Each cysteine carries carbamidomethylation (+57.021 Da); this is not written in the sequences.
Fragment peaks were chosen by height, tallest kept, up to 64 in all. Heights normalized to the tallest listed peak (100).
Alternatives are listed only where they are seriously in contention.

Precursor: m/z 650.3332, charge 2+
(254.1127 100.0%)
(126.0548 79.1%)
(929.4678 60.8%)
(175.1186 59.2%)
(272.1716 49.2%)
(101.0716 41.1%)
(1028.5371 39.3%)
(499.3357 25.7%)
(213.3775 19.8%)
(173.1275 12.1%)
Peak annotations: 175.1186: y1; 272.1716: y2; 499.3357: y4; 929.4678: y8; 1028.5371: y9; 254.1127: b2-H2O; 101.0716: immonium Q
Top hit: (ac)-TQVDEADVKPR (99%)
Modifications: acetylation on the N-terminus
Formula: C54H90N16O21
Bonds covered: 5 of 10
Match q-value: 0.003
Precursor neutral mass: 1298.652 Da
Order not fixed by the main ion series: T1-Q2, D4-D7, V8-K9

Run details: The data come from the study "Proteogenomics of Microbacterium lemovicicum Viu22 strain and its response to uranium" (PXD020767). The material is from Microbacterium sp. LEw-1055. Experimental condition: strain: Viu22. Proteins were digested with trypsin. Data acquired on Q Exactive HF.